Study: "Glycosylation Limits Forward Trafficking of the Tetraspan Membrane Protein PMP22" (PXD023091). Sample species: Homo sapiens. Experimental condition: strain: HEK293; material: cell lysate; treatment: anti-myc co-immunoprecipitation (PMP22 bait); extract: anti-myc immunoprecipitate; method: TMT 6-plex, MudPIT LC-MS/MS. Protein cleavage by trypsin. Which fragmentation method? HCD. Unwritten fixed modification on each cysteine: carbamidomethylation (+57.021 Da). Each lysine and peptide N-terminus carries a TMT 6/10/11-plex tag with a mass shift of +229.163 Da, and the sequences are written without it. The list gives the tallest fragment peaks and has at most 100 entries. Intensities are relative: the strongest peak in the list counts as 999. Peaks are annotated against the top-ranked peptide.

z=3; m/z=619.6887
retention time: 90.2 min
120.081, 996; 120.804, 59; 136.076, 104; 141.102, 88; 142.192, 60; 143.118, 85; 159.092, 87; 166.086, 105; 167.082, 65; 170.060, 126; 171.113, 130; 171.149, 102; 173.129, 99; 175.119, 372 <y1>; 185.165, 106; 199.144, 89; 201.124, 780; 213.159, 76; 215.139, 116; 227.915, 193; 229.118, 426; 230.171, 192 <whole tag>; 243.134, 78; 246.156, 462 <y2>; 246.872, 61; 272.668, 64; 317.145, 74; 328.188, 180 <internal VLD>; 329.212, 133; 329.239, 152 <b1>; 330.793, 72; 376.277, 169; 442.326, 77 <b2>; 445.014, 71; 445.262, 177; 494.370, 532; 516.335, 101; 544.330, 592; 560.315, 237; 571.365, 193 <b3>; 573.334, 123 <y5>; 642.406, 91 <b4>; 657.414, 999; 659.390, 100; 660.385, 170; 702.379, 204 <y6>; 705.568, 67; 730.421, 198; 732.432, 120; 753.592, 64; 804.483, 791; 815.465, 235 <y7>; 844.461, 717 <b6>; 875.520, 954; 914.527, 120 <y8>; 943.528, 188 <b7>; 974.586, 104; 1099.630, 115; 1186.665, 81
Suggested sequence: VIEASDVVLEVLDAR
Probability: 99%
Not ruled out: none close
PTMs: only the fixed ones; Calculated mass: 1856.0458 Da; Error: -0.8 ppm; Intensity explained: 25%; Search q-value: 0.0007; Protein: Guanine nucleotide-binding protein-like 3 (GNL3, Q9BVP2); Organism: Homo sapiens; Precursor neutral mass: 1856.044 Da; Residues whose order the peaks leave open: S5-D6, V11-D13